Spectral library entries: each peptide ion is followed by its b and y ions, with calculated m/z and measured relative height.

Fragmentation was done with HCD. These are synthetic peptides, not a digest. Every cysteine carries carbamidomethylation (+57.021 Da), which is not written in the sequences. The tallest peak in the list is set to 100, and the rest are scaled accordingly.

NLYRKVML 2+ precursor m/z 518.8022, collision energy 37
132.102	29	y1
228.134	17	b2
263.142	28	y2
387.735	14	b6^2+
646.407	15	y5
675.394	59	b5
774.462	22	b6
809.470	100	y6
922.554	16	y7

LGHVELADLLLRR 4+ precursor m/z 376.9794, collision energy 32
175.119	29	y1
222.656	1	y3^2+
268.645	1	b5^2+
279.198	7	y4^2+
308.172	26	b3
331.220	3	y2
335.740	100	y5^2+
393.253	30	y6^2+
407.240	6	b4
428.772	45	y7^2+
444.304	7	y3
445.602	10	y11^3+
464.609	10	y12^3+
485.314	32	y8^2+
536.283	17	b5
549.835	42	y9^2+
557.388	4	y4
599.369	69	y10^2+
649.367	4	b6
670.472	4	y5
785.499	2	y6
856.536	2	y7

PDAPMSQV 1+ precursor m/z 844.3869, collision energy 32
213.087	21	b2
246.145	8	y2
284.124	64	b3
333.177	21	y3
381.177	26	b4
464.217	8	y4
512.217	24	b5
561.270	100	y5
599.249	13	b6
632.307	20	y6
727.308	9	b7

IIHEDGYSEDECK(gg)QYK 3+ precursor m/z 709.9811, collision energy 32
147.113	67	y1
227.175	14	b2
310.176	79	y2
364.234	71	b3
420.705	16	y5^2+
438.235	42	y3
458.214	5	b8^2+
493.277	23	b4
542.740	11	y7^2+
608.304	29	b5
650.777	7	y9^2+
665.325	74	b6
680.373	64	y4
828.389	87	b7
840.403	100	y5
882.854	7	y13^2+
915.421	38	b8
951.384	74	y14^2+
969.446	66	y6
1044.463	18	b9
1084.473	89	y7
1159.490	33	b10
1213.515	28	y8
1288.533	17	b11
1300.547	25	y9
1448.563	8	b12

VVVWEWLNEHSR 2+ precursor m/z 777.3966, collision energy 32
175.119	8	y1
199.144	100	b2
262.151	12	y2
298.213	27	b3
399.210	19	y3
471.233	6	y7^2+
484.292	8	b4
528.253	11	y4
535.754	2	y8^2+
613.334	7	b5
628.794	21	y9^2+
642.295	39	y5
678.328	16	y10^2+
727.862	2	y11^2+
755.379	39	y6
799.414	3	b6
941.459	75	y7
1070.501	60	y8
1256.581	54	y9
1355.649	24	y10